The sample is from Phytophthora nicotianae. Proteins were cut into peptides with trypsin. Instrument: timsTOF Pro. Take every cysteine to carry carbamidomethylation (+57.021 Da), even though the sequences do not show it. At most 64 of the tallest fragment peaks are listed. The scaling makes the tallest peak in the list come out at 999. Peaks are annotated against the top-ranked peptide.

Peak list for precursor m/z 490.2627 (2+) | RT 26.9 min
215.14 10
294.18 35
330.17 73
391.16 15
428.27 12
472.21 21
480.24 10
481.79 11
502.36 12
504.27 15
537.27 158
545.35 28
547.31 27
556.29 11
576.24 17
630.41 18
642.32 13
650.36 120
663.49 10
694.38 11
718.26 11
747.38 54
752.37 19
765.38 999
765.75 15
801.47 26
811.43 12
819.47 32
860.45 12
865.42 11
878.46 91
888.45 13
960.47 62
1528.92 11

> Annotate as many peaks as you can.
294.18 y2; 480.24 y4; 537.27 y5; 650.36 y6; 765.38 y7; 878.46 y8; 215.14 b2; 330.17 b3; 747.38 y7-H2O; 860.45 y8-H2O; 391.16 int(GADF)

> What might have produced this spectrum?
TLDLGADFK
Probability correct: 0.99

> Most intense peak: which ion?
You are looking at y7 at m/z 765.38, which corresponds to the last 7 residues (DLGADFK), charge 1+.